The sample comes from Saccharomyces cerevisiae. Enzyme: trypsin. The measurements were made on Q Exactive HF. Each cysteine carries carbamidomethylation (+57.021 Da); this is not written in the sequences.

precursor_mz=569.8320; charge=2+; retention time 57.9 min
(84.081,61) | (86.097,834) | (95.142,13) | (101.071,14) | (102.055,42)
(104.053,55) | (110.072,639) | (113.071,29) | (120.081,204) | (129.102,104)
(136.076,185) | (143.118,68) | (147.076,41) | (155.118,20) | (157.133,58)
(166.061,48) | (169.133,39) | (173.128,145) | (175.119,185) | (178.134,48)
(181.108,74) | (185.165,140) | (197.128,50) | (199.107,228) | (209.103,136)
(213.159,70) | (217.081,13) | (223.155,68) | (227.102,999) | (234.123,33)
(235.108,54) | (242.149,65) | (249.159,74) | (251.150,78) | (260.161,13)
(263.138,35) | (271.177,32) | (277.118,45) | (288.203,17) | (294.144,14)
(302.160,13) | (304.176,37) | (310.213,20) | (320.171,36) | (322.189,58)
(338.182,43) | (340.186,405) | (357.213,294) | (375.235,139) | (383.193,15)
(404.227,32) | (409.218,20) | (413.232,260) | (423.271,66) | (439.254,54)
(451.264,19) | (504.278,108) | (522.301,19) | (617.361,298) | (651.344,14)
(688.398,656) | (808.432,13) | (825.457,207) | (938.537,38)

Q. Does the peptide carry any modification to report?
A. No, nothing to report.

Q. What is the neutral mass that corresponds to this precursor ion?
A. The neutral mass is 1137.649 Da, from (m/z − 1.00728) × 2.

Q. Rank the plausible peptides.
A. LSLHALESLR [0.99]

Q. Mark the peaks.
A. 86.10: Imm-L/I, 102.06: Imm-E, 110.07: Imm-H, 173.13: a2, 175.12: y1, 181.11: internal HA-CO, 209.10: internal HA, 217.08: internal ES, 223.16: internal LH-CO, 251.15: internal LH, 271.18: y2-NH3, 288.20: y2, 320.17: internal SLH-H2O, 322.19: internal LHA, 338.18: internal SLH, 375.24: y3, 404.23: y7-H2O^2+, 409.22: internal SLHA, 413.23: y7^2+, 423.27: a4, 451.26: b4, 504.28: y4, 522.30: b5, 617.36: y5, 688.40: y6, 808.43: y7-NH3, 825.46: y7, 938.54: y8

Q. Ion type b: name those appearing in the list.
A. b4 and b5.